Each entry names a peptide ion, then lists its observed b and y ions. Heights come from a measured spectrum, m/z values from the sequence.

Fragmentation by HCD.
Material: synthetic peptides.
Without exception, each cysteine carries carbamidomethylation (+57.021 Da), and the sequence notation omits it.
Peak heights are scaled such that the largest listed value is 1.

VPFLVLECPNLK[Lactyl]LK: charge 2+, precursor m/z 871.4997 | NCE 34
-----
147.113; 0.238 "y1"
197.128; 0.436 "b2"
260.197; 0.158 "y2"
344.197; 0.461 "b3"
457.281; 1.000 "b4"
460.313; 0.329 "y3"
556.349; 0.255 "b5"
573.397; 0.128 "y4"
669.433; 0.062 "b6"
687.440; 0.030 "y5"
784.493; 0.676 "y6"
798.476; 0.055 "b7"
-----

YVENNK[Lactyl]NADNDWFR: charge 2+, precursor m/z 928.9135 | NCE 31
-----
175.119; 0.582 "y1"
263.139; 0.541 "b2"
322.187; 0.393 "y2"
392.182; 0.178 "b3"
462.204; 0.019 "y7++"
506.225; 0.092 "b4"
508.267; 0.312 "y3"
619.283; 0.034 "y9++"
620.267; 0.083 "b5"
623.294; 0.073 "y4"
676.305; 0.032 "y10++"
737.337; 0.468 "y5"
768.323; 0.111 "b12++"
797.848; 0.063 "y12++"
820.384; 0.079 "b6"
852.363; 0.348 "y6"
923.401; 1.000 "y7"
1037.443; 0.651 "y8"
1237.560; 0.259 "y9"
1349.560; 0.021 "b11"
1351.603; 0.102 "y10"
1465.646; 0.155 "y11"
1594.688; 0.051 "y12"
1693.756; 0.034 "y13"
-----

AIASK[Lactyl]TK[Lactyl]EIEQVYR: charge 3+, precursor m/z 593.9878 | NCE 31
-----
175.119; 1.000 "y1"
185.128; 0.668 "b2"
219.129; 0.454 "y3++"
256.166; 0.161 "b3"
272.160; 0.174 "b5++"
338.182; 0.268 "y2"
343.198; 0.097 "b4"
404.222; 0.178 "y6++"
437.251; 0.371 "y3"
487.264; 0.053 "b8++"
565.309; 0.590 "y4"
568.801; 0.025 "y8++"
608.327; 0.013 "b10++"
619.325; 0.007 "y9++"
672.356; 0.024 "b11++"
694.352; 0.771 "y5"
807.436; 0.219 "y6"
936.479; 0.272 "y7"
973.520; 0.127 "b8"
1136.595; 0.098 "y8"
1237.642; 0.106 "y9"
-----

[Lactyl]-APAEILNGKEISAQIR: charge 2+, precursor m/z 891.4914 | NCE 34
-----
175.119; 0.576 "y1"
241.118; 0.404 "b2"
288.203; 0.086 "y2"
312.155; 0.578 "b3"
416.262; 0.045 "y3"
441.198; 0.898 "b4"
554.282; 0.348 "b5"
574.331; 0.253 "y5"
614.854; 0.142 "y11++"
671.396; 0.132 "y12++"
687.415; 0.195 "y6"
735.917; 0.083 "y13++"
816.457; 0.350 "y7"
819.962; 0.385 "y15++"
838.430; 0.067 "b8"
944.552; 0.140 "y8"
1001.574; 0.624 "y9"
1115.617; 1.000 "y10"
1228.701; 0.986 "y11"
1341.785; 0.406 "y12"
1470.828; 0.191 "y13"
1541.865; 0.112 "y14"
-----

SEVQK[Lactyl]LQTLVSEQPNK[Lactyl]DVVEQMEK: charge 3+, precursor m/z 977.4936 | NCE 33
-----
147.113; 0.226 "y1"
217.082; 0.482 "b2"
316.150; 0.358 "b3"
407.196; 0.255 "y3"
535.254; 0.292 "y4"
644.325; 0.305 "b5"
664.297; 0.337 "y5"
694.840; 0.476 "y11++"
757.409; 0.171 "b6"
763.365; 0.288 "y6"
862.434; 0.177 "y7"
885.468; 0.149 "b7"
977.461; 0.584 "y8"
986.515; 0.224 "b8"
1099.599; 0.105 "b9"
1177.577; 0.205 "y9"
1291.620; 0.128 "y10"
1388.673; 1.000 "y11"
-----

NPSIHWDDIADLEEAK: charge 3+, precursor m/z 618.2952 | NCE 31
-----
147.113; 1.000 "y1"
212.103; 0.167 "b2"
218.150; 0.297 "y2"
275.143; 0.019 "b5++"
299.135; 0.011 "b3"
352.677; 0.024 "y6++"
388.195; 0.014 "y7++"
412.219; 0.042 "b4"
476.235; 0.184 "y4"
483.209; 0.141 "b8++"
549.278; 0.150 "b5"
559.764; 0.031 "y10++"
589.319; 0.456 "y5"
632.783; 0.041 "b11++"
689.325; 0.033 "b12++"
704.346; 0.872 "y6"
721.333; 0.469 "y12++"
735.357; 0.199 "b6"
775.383; 0.709 "y7"
777.875; 0.113 "y13++"
821.391; 0.132 "y14++"
850.384; 0.005 "b7"
888.467; 0.135 "y8"
965.411; 0.273 "b8"
1003.494; 0.027 "y9"
1078.495; 0.019 "b9"
1118.521; 0.149 "y10"
1304.600; 0.017 "y11"
-----

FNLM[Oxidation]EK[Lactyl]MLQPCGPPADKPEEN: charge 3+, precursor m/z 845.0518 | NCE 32
-----
133.061; 0.243 "y1"
262.119; 0.454 "b2"
426.202; 0.585 "b6++"
450.209; 0.552 "y8++"
488.199; 0.735 "y4"
498.735; 1.000 "y9++"
522.238; 0.628 "b4"
527.246; 0.260 "y10++"
548.264; 0.046 "b8++"
616.294; 0.443 "y5"
651.281; 0.185 "b5"
817.872; 0.090 "b13++"
851.397; 0.736 "b6"
899.411; 0.434 "y8"
941.937; 0.158 "y16++"
982.437; 0.438 "b7"
996.463; 0.679 "y9"
1053.485; 0.735 "y10"
1095.521; 0.071 "b8"
1223.580; 0.051 "b9"
1480.663; 0.054 "b11"
-----

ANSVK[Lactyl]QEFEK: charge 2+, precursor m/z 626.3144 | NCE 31
-----
147.113; 0.366 "y1"
186.087; 0.578 "b2"
273.119; 0.339 "b3"
276.155; 0.104 "y2"
372.188; 0.048 "b4"
423.224; 0.234 "y3"
440.724; 0.156 "y6++"
490.258; 0.053 "y7++"
533.774; 0.008 "y8++"
552.266; 0.235 "y4"
553.262; 0.072 "b9++"
572.304; 0.020 "b5"
590.796; 0.029 "y9++"
680.325; 0.376 "y5"
880.441; 1.000 "y6"
976.473; 0.004 "b8"
979.509; 0.251 "y7"
1066.542; 0.400 "y8"
1105.516; 0.002 "b9"
1180.584; 0.003 "y9"
-----

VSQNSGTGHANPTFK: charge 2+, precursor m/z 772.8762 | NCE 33
-----
147.113; 0.349 "y1"
187.108; 0.099 "b2"
294.181; 0.499 "y2"
395.229; 0.117 "y3"
492.282; 1.000 "y4"
515.259; 0.151 "y10++"
606.325; 0.323 "y5"
615.797; 0.156 "y12++"
677.362; 0.377 "y6"
723.342; 0.407 "y14++"
814.421; 0.240 "y7"
868.391; 0.144 "b9"
871.442; 0.509 "y8"
972.490; 0.186 "y9"
1029.511; 0.486 "y10"
1053.471; 0.273 "b11"
1116.543; 0.420 "y11"
1230.586; 0.585 "y12"
-----

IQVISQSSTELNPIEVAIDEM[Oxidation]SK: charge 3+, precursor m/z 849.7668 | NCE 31
-----
234.145; 0.229 "y2"
242.150; 0.915 "b2"
341.218; 1.000 "b3"
381.180; 0.312 "y3"
454.302; 0.364 "b4"
541.334; 0.124 "b5"
624.313; 0.502 "y11++"
625.250; 0.152 "y5"
681.334; 0.121 "y12++"
738.334; 0.215 "y6"
809.371; 0.244 "y7"
843.457; 0.184 "b8"
908.439; 0.467 "y8"
944.505; 0.464 "b9"
1037.482; 0.286 "y9"
1073.547; 0.342 "b10"
1153.575; 0.194 "y21++"
1186.631; 0.115 "b11"
1247.619; 0.078 "y11"
1300.674; 0.171 "b12"
1361.662; 0.331 "y12"
1639.854; 0.048 "b15"
-----